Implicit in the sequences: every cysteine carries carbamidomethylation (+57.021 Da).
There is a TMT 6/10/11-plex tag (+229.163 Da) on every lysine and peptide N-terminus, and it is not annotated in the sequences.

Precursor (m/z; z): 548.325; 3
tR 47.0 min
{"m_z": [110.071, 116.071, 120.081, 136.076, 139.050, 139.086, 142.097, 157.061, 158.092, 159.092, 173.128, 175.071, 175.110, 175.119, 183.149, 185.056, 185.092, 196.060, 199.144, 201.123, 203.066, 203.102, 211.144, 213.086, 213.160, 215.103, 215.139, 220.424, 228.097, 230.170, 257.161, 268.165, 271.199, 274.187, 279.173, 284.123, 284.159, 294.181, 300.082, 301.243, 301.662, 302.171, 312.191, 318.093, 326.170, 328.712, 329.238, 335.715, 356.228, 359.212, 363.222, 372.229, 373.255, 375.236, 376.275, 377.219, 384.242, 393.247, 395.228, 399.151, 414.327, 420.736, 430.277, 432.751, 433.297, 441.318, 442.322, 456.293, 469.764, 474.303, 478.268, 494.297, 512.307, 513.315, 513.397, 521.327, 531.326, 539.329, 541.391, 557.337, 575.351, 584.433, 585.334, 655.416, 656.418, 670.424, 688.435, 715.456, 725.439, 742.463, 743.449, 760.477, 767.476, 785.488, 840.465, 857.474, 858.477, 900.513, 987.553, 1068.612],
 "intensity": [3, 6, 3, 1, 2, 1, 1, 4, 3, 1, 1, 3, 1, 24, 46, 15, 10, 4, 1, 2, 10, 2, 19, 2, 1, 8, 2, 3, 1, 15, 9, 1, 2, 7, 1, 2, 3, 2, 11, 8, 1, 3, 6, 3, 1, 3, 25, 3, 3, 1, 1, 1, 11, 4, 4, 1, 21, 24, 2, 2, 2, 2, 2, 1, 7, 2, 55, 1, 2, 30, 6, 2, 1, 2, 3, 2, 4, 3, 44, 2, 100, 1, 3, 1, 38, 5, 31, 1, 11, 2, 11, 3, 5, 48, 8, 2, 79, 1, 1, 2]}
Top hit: VLVDSDPLTTVVR (0.99)
PTMs: only the fixed ones; Theoretical neutral mass: 1641.9504 Da; Taxon: Oceanidesulfovibrio marinus; Neutral mass: 1641.953 Da; Residues the ladder does not order: none
Interpreted peaks:
158.092,y1-NH3
173.128,internal TV-CO
175.071,internal DS-CO
175.119,y1
183.149,internal PL-CO
185.056,internal DS-H2O
185.092,internal DP-CO
199.144,internal VV
201.123,internal TV
203.066,internal DS
203.102,internal TT
211.144,internal PL
213.086,internal DP
213.160,internal LV
215.103,internal VD
215.139,internal LT
230.170,cleaved tag
257.161,y2-NH3
274.187,y2
279.173,y5-H2O^2
284.159,internal TTV-H2O
294.181,internal PLT-H2O
300.082,internal DSD-H2O
301.243,a1
302.171,internal TTV
312.191,internal PLT
318.093,internal DSD
326.170,internal DPL
329.238,b1
335.715,y6-H2O^2
356.228,y3-NH3
373.255,y3
384.242,y7-H2O^2
393.247,y7^2
414.327,a2
442.322,b2
456.293,y4-H2O
474.303,y4
512.307,internal PLTTV
513.397,a3
541.391,b3
557.337,y5-H2O
575.351,y5
656.418,b4
670.424,y6-H2O
688.435,y6
715.456,a5
725.439,b5-H2O
743.449,b5
767.476,y7-H2O
785.488,y7
840.465,b6-H2O
858.477,b6
900.513,y8
987.553,y9
1068.612,b8

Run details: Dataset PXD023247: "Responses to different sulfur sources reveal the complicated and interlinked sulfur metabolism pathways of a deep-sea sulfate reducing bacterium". Sample origin: Oceanidesulfovibrio marinus. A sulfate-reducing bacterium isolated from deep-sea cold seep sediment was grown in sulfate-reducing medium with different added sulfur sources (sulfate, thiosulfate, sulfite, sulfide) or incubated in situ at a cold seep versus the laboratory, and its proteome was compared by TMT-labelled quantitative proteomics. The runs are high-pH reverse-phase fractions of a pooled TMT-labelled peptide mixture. Sample conditions: run type: fraction series; strain: CS1; material: cells. The digestion used trypsin. Measured on Q Exactive Plus (HCD).